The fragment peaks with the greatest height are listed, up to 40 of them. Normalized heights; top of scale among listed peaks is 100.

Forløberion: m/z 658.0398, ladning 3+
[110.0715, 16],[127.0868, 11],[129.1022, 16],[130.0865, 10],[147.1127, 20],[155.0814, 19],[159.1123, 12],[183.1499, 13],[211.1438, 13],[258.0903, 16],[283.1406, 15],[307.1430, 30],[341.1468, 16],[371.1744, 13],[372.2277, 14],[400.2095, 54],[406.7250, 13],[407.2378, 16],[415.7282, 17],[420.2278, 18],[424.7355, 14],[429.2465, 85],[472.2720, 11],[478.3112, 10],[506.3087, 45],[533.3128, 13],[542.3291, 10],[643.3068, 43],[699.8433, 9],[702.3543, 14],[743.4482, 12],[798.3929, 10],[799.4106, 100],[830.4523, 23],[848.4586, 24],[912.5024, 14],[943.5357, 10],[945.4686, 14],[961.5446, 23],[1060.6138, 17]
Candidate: VLHGVPGSTLVIPC[Carbamidomethyl]LPGQK
Posterior probability: 99%
Alternative assignments: nothing close
Modifications: carbamidomethylation on C14
Theoretical neutral mass: 1971.0976 Da
Mass error: +0.0 ppm
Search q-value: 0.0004
Organism: Salmo salar
Precursor neutral mass: 1971.098 Da
Peptide ends: one end was not made by the enzyme
Order taken from the database: V1-G4, P6-T9, P16-Q18
Peak annotations:
  799.41 y7
  429.25 y4
  400.21 y7++
  506.31 b5
  848.46 b9
  830.45 b9-H2O
  961.54 b10
  147.11 y1
  155.08 internal PG
  1060.61 b11
  415.73 b9-H2O++
  110.07 immonium H
  129.10 y1-H2O
  258.09 internal PC[Carbamidomethyl]
  407.24 b4
  283.14 internal PGQ
  912.50 y8
  702.35 y6
  424.74 b9++
  371.17 internal IPC[Carbamidomethyl]
  211.14 internal IP
  183.15 internal IP-CO
  472.27 b10-H2O++
  127.09 internal PG-CO
  943.54 b10-H2O
  130.09 y1-NH3
  478.31 a5
  542.33 y5

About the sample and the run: Taxon: Salmo salar. Experimental condition: material: blood serum. Cleavage enzyme: trypsin. The mass spectrometer used was Q Exactive, with HCD as the fragmentation method.